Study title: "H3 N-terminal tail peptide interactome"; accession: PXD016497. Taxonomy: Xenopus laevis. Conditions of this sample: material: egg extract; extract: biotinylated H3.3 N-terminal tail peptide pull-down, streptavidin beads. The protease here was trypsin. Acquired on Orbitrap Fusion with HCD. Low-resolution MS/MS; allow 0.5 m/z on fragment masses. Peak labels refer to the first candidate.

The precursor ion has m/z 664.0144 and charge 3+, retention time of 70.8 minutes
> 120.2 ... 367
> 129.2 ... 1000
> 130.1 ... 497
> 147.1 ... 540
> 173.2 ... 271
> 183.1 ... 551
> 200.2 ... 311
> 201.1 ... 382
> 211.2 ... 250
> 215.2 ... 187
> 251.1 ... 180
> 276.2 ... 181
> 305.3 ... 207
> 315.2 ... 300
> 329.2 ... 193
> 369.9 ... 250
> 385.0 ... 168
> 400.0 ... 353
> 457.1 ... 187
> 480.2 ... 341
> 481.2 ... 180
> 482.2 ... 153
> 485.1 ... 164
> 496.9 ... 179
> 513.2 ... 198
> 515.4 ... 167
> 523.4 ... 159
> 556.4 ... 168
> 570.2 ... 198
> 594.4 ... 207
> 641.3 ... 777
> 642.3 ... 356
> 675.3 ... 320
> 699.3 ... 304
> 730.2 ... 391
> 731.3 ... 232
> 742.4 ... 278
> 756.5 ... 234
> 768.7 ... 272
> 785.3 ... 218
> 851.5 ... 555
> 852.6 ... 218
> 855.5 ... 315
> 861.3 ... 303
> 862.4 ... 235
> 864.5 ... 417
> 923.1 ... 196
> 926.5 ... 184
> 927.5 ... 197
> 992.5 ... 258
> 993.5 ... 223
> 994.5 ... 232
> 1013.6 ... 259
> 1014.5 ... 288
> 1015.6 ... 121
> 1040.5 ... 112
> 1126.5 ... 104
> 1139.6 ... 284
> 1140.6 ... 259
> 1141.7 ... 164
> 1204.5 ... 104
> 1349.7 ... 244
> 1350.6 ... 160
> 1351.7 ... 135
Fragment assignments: 147.1 y1 +K | 276.2 y2 +E | 480.2 y4 +GF | 730.2 y6 +HI | 861.3 y7 +M | 992.5 y8 +M | 496.9 y8++ | 1139.6 y9 +F | 570.2 y9++ | 1349.7 y11 +PI | 675.3 y11++ | 200.2 b2 +KA | 457.1 b4 +QE | 641.3 b6 +AL | 369.9 b7++ +P | 851.5 b8 +I | 699.3 b12++ | 523.4 b14+++ +IG | 129.2 y1-H2O | 183.1 b2-NH3 | 556.4 b10-H2O++ | 120.2 immonium F | 642.3 b6 M+1 | 731.3 y6 M+1 | 852.6 b8 M+1 | 1140.6 y9 M+1 | 1350.6 y11 M+1
Match: KAQEALPIFMMHIGFEK [secure]
Mods: none
Elemental formula: C92H144N22O23S2
Theoretical neutral mass: 1989.0216 Da
Matched intensity: 52%
Bonds covered: 13 of 16
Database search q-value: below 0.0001
Measured neutral mass: 1989.021 Da
Order not shown by the fragments: K1-A2, Q3-E4, A5-L6